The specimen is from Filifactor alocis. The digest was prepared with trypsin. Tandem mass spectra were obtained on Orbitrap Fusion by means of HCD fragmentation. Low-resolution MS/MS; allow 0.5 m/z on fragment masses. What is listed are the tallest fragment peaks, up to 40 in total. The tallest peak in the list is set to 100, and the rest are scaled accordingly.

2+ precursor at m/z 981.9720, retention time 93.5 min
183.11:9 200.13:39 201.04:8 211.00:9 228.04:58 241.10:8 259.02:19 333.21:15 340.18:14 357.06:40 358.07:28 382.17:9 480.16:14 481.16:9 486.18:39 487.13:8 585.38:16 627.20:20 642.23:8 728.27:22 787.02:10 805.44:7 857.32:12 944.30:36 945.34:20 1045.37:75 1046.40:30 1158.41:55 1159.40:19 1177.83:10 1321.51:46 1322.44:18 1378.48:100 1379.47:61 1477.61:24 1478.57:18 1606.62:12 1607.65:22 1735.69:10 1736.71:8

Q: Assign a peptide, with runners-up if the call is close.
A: NLEEVGYLTSETFFGEK (0.99)

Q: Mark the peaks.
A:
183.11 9 unknown
200.13 39 a2
201.04 8 unknown
211.00 9 b2-17
228.04 58 b2
241.10 8 unknown
259.02 19 y2-17
333.21 15 y3
340.18 14 b3-17
357.06 40 b3
358.07 28 unknown
382.17 9 unknown
480.16 14 y4
481.16 9 unknown
486.18 39 b4
487.13 8 b4 13C
585.38 16 b5
627.20 20 y5
642.23 8 b6
728.27 22 y6
787.02 10 unknown
805.44 7 b7
857.32 12 y7
944.30 36 y8
945.34 20 y8 13C
1045.37 75 y9
1046.40 30 y9 13C
1158.41 55 y10
1159.40 19 y10 13C
1177.83 10 unknown
1321.51 46 y11
1322.44 18 y11 13C
1378.48 100 y12
1379.47 61 y12 13C
1477.61 24 y13
1478.57 18 y13 13C
1606.62 12 y14
1607.65 22 unknown
1735.69 10 y15
1736.71 8 y15 13C

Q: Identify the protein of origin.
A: Pyridine nucleotide-disulfide oxidoreductase (HMPREF0389_00598, D6GPH8), residues 153 to 169.

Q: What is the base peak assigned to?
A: m/z 1378.48 = y12; the last 12 residues (GYLTSETFFGEK), charge 1+.